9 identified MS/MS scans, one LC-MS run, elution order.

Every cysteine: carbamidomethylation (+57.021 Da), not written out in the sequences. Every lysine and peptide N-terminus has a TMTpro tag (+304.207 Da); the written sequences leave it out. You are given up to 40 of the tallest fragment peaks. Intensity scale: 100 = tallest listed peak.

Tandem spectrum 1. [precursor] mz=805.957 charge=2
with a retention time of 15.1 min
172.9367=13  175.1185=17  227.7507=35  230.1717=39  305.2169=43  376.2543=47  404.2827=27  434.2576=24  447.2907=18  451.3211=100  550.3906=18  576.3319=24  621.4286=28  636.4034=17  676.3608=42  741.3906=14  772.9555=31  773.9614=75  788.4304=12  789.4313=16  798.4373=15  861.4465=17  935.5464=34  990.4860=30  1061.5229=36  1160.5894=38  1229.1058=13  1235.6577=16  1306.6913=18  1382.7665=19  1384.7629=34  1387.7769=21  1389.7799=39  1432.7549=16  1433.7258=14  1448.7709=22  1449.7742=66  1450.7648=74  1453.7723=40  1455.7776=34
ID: AANDQGEAVK
Est. probability: 99%
Chemical formula: C56[13C]14H117N15[15N]4O23; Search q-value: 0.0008
Explained peaks: 305.2169 cleaved tag, 376.2543 b1+, 447.2907 b2+, 451.3211 y1+, 550.3906 y2+, 621.4286 y3+, 676.3608 b4+, 861.4465 b6+, 935.5464 y6+, 990.4860 b7+, 1061.5229 b8+, 1160.5894 b9+, 1235.6577 y9+

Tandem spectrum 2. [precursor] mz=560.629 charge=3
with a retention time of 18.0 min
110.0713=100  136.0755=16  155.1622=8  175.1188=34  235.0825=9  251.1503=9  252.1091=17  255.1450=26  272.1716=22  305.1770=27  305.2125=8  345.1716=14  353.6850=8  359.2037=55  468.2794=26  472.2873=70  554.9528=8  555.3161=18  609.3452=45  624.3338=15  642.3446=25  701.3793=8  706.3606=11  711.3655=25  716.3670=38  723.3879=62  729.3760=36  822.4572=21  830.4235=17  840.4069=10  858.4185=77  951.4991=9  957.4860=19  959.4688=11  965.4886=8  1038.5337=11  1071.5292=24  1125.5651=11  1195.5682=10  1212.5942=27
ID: YSSSEVNHLSPR
Est. probability: 99%
Chemical formula: C66[13C]7H115N19[15N]2O24; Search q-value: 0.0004
Explained peaks: 110.0713 immonium H, 136.0755 immonium Y, 175.1188 y1+, 251.1503 internal HL, 252.1091 internal NH, 255.1450 y2-NH3+, 272.1716 y2+, 305.1770 y5++, 305.2125 cleaved tag, 353.6850 y6-NH3++, 359.2037 y3+, 468.2794 b1+, 472.2873 y4+, 554.9528 precursor-NH3+++, 609.3452 y5+, 624.3338 b3-H2O+, 642.3446 b3+, 701.3793 a4+, 706.3606 y6-NH3+, 711.3655 b4-H2O+, 723.3879 y6+, 729.3760 b4+, 822.4572 y7+, 830.4235 a5+, 840.4069 b5-H2O+, 858.4185 b5+, 951.4991 y8+, 957.4860 b6+, 1038.5337 y9+, 1071.5292 b7+, 1125.5651 y10+, 1195.5682 y11-NH3+, 1212.5942 y11+

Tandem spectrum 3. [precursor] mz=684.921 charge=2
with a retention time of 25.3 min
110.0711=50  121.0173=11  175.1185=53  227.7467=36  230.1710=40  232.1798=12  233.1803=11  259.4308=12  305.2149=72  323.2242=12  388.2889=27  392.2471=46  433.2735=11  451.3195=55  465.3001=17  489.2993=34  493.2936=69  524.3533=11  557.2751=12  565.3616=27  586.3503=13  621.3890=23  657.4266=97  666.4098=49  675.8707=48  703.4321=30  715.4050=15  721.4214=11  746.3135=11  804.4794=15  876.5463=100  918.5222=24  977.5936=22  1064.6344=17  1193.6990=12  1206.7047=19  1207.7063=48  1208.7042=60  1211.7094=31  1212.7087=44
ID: STPLTNK
Est. probability: 95%
Chemical formula: C48[13C]14H107N11[15N]4O18; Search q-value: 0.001
Explained peaks: 305.2149 cleaved tag, 392.2471 b1+, 451.3195 y1+, 465.3001 a2+, 489.2993 y6++, 493.2936 b2+, 565.3616 y2+, 666.4098 y3+, 703.4321 b4+, 804.4794 b5+, 876.5463 y5+, 918.5222 b6+, 977.5936 y6+

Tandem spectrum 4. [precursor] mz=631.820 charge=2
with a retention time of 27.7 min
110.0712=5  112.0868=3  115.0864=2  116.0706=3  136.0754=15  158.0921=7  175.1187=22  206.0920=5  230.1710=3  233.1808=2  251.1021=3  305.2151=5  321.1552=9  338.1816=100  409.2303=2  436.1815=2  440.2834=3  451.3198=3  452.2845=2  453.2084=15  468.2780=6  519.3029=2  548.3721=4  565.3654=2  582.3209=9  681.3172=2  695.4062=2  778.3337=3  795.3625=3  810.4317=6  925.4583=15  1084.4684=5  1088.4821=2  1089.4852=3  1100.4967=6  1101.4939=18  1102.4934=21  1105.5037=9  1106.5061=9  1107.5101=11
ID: YNLDDYR
Est. probability: 99%
Chemical formula: C50[13C]7H84N12[15N]2O18; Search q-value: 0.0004
Explained peaks: 112.0868 immonium R-NH3, 136.0754 immonium Y, 158.0921 y1-NH3+, 175.1187 y1+, 305.2151 cleaved tag, 321.1552 y2-NH3+, 338.1816 y2+, 436.1815 y3-NH3+, 440.2834 a1+, 453.2084 y3+, 468.2780 b1+, 582.3209 b2+, 681.3172 y5+, 695.4062 b3+, 778.3337 y6-NH3+, 795.3625 y6+, 810.4317 b4+, 925.4583 b5+

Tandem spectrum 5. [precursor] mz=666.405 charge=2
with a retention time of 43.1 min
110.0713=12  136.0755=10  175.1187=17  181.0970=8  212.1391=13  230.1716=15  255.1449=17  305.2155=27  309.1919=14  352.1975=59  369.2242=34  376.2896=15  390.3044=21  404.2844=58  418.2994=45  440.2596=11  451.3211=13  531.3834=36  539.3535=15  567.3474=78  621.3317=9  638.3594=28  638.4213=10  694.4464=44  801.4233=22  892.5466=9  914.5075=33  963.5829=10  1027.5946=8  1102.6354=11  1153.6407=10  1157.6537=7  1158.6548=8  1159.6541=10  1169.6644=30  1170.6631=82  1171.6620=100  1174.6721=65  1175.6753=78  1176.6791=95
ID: IIYPTAPPR
Est. probability: 99%
Chemical formula: C57[13C]7H103N13[15N]2O15; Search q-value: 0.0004
Explained peaks: 136.0755 immonium Y, 175.1187 y1+, 255.1449 y2-NH3+, 305.2155 cleaved tag, 352.1975 y3-NH3+, 369.2242 y3+, 390.3044 a1+, 418.2994 b1+, 440.2596 y4+, 531.3834 b2+, 621.3317 y6-NH3+, 638.3594 y6+, 694.4464 b3+, 801.4233 y7+, 892.5466 b5+, 914.5075 y8+, 963.5829 b6+

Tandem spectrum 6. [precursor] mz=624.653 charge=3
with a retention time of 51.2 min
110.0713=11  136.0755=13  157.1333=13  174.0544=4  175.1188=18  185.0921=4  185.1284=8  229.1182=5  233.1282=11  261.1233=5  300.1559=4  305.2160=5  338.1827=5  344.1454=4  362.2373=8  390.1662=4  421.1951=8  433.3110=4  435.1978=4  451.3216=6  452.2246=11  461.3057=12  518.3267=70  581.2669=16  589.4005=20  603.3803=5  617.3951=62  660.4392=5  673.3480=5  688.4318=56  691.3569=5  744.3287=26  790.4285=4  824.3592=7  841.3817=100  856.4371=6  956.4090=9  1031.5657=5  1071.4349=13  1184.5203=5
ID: GVGVALDDPYENYR
Est. probability: 99%
Chemical formula: C77[13C]7H127N19[15N]2O27; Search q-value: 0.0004
Explained peaks: 136.0755 immonium Y, 157.1333 internal AL-CO, 175.1188 y1+, 185.1284 internal AL, 229.1182 internal LD, 233.1282 internal PY-CO, 261.1233 internal PY, 300.1559 internal ALD, 305.2160 cleaved tag, 338.1827 y2+, 344.1454 internal LDD, 362.2373 b1+, 390.1662 internal PYE, 421.1951 y6++, 433.3110 a2+, 435.1978 y3-NH3+, 452.2246 y3+, 461.3057 b2+, 518.3267 b3+, 581.2669 y4+, 589.4005 a4+, 617.3951 b4+, 660.4392 a5+, 688.4318 b5+, 744.3287 y5+, 824.3592 y6-NH3+, 841.3817 y6+, 956.4090 y7+, 1031.5657 b8+, 1071.4349 y8+, 1184.5203 y9+

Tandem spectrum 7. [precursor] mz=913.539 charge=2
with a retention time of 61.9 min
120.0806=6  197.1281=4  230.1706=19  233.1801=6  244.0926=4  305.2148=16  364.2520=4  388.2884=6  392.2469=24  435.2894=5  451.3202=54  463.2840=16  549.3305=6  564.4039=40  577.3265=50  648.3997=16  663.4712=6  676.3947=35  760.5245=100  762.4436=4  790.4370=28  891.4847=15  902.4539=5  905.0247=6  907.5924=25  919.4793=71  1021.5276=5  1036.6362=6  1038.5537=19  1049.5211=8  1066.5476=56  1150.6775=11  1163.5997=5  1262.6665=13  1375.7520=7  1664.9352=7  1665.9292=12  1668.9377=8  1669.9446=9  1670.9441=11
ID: SANVNEFPVLK
Est. probability: 99%
Chemical formula: C71[13C]14H138N16[15N]4O23; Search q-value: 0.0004
Explained peaks: 120.0806 immonium F, 197.1281 internal PV, 244.0926 internal NE, 305.2148 cleaved tag, 364.2520 a1+, 392.2469 b1+, 435.2894 a2+, 451.3202 y1+, 463.2840 b2+, 549.3305 a3+, 564.4039 y2+, 577.3265 b3+, 648.3997 a4+, 663.4712 y3+, 676.3947 b4+, 760.5245 y4+, 762.4436 a5+, 790.4370 b5+, 891.4847 a6+, 902.4539 b6-NH3+, 905.0247 precursor-NH3++, 907.5924 y5+, 919.4793 b6+, 1036.6362 y6+, 1038.5537 a7+, 1049.5211 b7-NH3+, 1066.5476 b7+, 1150.6775 y7+, 1163.5997 b8+, 1262.6665 b9+, 1375.7520 b10+

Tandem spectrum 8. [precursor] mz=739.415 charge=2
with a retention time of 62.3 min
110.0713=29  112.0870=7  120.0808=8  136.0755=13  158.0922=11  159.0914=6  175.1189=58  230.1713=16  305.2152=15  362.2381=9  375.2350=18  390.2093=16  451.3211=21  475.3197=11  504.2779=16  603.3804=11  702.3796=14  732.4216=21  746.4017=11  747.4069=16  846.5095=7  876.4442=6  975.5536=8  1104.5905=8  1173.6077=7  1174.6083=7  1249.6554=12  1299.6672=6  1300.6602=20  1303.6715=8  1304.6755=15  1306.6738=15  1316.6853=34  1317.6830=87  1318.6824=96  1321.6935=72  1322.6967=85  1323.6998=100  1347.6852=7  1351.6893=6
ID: GLQEIEESLR
Est. probability: 99%
Chemical formula: C57[13C]7H109N15[15N]2O22; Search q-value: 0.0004
Explained peaks: 112.0870 immonium R-NH3, 158.0922 y1-NH3+, 175.1189 y1+, 305.2152 cleaved tag, 362.2381 b1+, 375.2350 y3+, 475.3197 b2+, 504.2779 y4+, 603.3804 b3+, 732.4216 b4+, 746.4017 y6+

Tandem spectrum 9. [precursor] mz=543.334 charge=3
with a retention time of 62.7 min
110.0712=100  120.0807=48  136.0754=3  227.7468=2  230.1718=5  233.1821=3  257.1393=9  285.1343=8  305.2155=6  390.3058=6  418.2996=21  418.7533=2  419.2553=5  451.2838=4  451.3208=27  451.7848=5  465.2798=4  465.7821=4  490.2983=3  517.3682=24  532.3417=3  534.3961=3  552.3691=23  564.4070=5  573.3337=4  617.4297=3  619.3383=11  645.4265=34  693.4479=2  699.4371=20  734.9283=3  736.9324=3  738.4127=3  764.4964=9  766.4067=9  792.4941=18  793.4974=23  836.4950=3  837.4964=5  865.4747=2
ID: LVQFHFTK
Est. probability: 99%
Chemical formula: C66[13C]14H124N14[15N]4O17; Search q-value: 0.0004
Explained peaks: 110.0712 immonium H, 120.0807 immonium F, 257.1393 internal FH-CO, 285.1343 internal FH, 305.2155 cleaved tag, 390.3058 a1+, 418.2996 b1+, 418.7533 y4++, 451.3208 y1+, 465.2798 b5++, 465.7821 b5++ M+1, 517.3682 b2+, 552.3691 y2+, 617.4297 a3+, 645.4265 b3+, 699.4371 y3+, 764.4964 a4+, 792.4941 b4+, 836.4950 y4+

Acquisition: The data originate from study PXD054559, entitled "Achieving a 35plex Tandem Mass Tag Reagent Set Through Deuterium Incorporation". Species: Homo sapiens. Conditions of this sample: material: cells. The peptides come from proteins digested with trypsin. For these spectra the fragmentation method was HCD.